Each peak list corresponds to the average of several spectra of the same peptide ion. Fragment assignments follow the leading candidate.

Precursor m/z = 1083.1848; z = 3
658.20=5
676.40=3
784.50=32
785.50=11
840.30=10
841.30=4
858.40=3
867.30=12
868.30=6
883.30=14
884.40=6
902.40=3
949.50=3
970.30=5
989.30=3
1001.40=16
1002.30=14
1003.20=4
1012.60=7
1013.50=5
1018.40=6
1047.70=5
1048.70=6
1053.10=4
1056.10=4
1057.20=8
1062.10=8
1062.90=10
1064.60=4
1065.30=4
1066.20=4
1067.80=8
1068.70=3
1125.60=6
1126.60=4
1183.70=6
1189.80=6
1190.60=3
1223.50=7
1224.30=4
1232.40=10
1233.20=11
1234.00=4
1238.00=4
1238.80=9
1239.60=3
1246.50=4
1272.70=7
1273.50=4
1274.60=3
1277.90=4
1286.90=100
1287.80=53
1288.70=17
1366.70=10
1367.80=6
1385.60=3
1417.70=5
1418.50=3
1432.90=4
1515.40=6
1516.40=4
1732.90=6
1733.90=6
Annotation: 1286.90 = y23^2 | 784.50 = y7 | 1001.40 = y18^2 | 883.30 = y8 | 867.30 = y15^2 | 785.50 = y7 isotope | 1232.40 = b22^2 | 1366.70 = y24^2 | 1057.20 = y19-H2O^2 | 1062.10 = b19^2 | 1012.60 = y9 | 1272.70 = y11 | 884.40 = y8 isotope | 1733.90 = y15 isotope | 1189.80 = y21^2 | 1732.90 = y15 | 1125.60 = y10 | 1013.50 = y9 isotope | 658.20 = b6-H2O | 1273.50 = y11 isotope | 1126.60 = y10 isotope | 1246.50 = b11 | 676.40 = b6
Possible sequences:
  LGEDTC[Carbamidomethyl]PPSC[Carbamidomethyl]EPGDPLHLFLEVPSSQPLR (firm, 99%)
PTMs: carbamidomethylation on C6 and carbamidomethylation on C10 | Elemental formula: C141H219N37O47S2 | Theoretical neutral mass: 3246.5325 Da | Bonds covered: 10 of 28 | Order not fixed by the main ion series: L1-T5, S9-E11, P12-D14, P15-L18, P23-R29

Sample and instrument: In terms of species, the sample is from Rattus norvegicus. Frag. method: CID. Fragment masses are of low resolution, good to about 0.5 m/z.